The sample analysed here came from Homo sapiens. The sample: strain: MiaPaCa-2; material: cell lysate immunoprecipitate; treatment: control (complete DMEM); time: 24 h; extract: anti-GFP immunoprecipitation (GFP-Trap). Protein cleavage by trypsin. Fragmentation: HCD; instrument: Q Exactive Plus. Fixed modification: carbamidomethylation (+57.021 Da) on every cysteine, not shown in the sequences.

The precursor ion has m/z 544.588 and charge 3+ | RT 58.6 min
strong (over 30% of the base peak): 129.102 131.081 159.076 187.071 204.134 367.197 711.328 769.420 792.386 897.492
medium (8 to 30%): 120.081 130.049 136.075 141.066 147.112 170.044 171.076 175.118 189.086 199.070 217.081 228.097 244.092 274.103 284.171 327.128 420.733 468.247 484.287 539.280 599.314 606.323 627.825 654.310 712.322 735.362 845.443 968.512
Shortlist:
  KFSVSGEGEGDATYGK 99%
PTMs: none | Elemental formula: C70H106N18O27 | Calculated mass: 1630.7475 Da | Share of listed intensity explained: 48% | Backbone bonds with an ion: 10 of 15 | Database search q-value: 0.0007 | Protein: Green fluorescent protein (GFP, P42212) | Position in protein: 26-41 | Taxon: Aequorea victoria | Peptide ends: one end was not made by the enzyme | Order not shown by the fragments: K1-G6
Interpreted peaks: imm. F at 120.081 | y1-H2O at 129.102 | imm. Y at 136.075 | y1 at 147.112 | y2 at 204.134 | int(GEG) at 244.092 | int(SGE) at 274.103 | y3 at 367.197 | y4 at 468.247 | y5 at 539.280 | b6 at 606.323 | y6 at 654.310 | y7 at 711.328 | b7 at 735.362 | b8 at 792.386